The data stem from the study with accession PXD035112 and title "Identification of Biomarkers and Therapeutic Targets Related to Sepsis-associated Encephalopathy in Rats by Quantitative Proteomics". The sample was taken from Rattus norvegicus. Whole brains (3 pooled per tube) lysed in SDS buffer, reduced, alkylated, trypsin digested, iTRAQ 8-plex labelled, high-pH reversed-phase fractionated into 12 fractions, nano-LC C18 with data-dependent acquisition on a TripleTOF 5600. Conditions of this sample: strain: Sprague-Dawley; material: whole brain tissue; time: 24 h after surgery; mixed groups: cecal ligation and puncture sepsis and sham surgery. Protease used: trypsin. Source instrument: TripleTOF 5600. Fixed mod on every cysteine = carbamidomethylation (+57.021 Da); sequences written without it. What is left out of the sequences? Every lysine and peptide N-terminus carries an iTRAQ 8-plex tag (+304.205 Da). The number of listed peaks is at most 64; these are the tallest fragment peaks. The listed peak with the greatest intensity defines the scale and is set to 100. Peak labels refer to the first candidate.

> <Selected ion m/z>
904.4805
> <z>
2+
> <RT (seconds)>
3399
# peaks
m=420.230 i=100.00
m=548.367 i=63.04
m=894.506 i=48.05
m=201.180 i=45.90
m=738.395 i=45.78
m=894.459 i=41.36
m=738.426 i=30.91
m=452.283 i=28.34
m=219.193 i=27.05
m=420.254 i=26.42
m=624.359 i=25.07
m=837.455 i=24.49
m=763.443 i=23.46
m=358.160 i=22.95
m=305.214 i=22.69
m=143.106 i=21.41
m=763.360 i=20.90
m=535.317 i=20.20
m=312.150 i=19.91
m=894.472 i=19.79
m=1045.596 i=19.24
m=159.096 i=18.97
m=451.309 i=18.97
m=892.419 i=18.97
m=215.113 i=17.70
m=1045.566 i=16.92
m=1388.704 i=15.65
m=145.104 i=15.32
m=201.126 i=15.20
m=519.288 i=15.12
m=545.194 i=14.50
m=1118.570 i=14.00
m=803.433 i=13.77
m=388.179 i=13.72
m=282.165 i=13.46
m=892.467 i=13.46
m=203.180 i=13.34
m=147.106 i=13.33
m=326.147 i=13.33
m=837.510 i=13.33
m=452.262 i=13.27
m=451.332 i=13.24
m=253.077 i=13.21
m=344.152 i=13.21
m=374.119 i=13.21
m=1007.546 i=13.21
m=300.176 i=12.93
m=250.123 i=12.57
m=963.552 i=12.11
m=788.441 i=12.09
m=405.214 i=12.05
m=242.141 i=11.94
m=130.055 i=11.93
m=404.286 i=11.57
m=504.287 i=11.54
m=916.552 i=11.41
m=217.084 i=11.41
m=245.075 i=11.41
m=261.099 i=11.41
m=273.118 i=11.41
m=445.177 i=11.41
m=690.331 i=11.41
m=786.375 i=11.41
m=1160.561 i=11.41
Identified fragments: 405.214 y3, 504.287 y4, 803.433 y6, 1045.566 y8, 1388.704 y11, 892.419 b5, 1118.570 b7, 388.179 y3-17, 305.214 cleaved tag
Rank 1: DVEDEILWVTER - probable, 90%
Mods: only the fixed ones | Calculated monoisotopic mass: 1806.9306 Da | Error: +8.7 ppm | Intensity explained: 11% | Backbone bonds with an ion: 7 of 11 | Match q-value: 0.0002 | From protein: Spectrin beta chain, non-erythrocytic 2 (Sptbn2, Q9QWN8) | Residues: 1496-1507 | Neutral mass: 1806.946 Da